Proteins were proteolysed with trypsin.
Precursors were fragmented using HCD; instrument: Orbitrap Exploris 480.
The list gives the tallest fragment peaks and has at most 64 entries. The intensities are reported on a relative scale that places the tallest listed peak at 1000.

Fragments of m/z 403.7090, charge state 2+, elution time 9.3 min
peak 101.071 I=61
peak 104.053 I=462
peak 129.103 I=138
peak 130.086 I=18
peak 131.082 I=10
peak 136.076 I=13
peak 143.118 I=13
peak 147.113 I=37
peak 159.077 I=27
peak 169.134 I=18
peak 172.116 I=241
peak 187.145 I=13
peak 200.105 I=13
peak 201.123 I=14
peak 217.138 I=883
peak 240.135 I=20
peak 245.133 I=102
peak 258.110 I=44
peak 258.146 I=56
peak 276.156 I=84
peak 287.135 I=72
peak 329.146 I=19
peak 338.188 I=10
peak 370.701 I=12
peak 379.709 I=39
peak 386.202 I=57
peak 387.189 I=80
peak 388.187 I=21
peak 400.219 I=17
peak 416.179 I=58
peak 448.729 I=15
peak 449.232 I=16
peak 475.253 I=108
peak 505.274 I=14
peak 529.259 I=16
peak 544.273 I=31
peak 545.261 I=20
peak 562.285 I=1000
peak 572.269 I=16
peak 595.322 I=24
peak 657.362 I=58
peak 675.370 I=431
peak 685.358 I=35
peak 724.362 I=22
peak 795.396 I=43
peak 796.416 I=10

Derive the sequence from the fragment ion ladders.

The precursor ion (m/z 403.7090, charge 2+) has a neutral mass of 805.403 Da.

y series read C-terminus first; origin at water plus a proton (19.018):
y1 147.113: +128.095 = K
y2 276.156: +129.043 = E
y4 475.253: +199.097 = possibly A + Q
y5 562.285: +87.032 = S
y6 675.370: +113.085 = L/I
Between the last y ion and the whole peptide (MH+): 131.04 = M

These steps get as far as MLS[199.097]EK, leaving the gaps open. L is written for L/I.

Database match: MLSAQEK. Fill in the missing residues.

The gap of 199.097 is AQ, calculated 199.096.
Peptide mass: 805.400 Da (calculated).

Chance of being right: 99%
Explained peaks:
  147.113 y1
  276.156 y2
  475.253 y4
  562.285 y5
  675.370 y6
  338.188 y6^2
  245.133 b2
  129.103 y1-18
  130.086 y1-17
  258.146 y2-18
  386.202 y3-18
  387.189 y3-17
  544.273 y5-18
  545.261 y5-17
  657.362 y6-18
  217.138 a2
  131.082 internal SA-28
  159.077 internal SA
  200.105 internal AQ
  201.123 internal LS
  258.110 internal QE
  287.135 internal SAQ
  329.146 internal AQE
  400.219 internal LSAQ
  416.179 internal SAQE
  101.071 Imm-Q
  104.053 Imm-M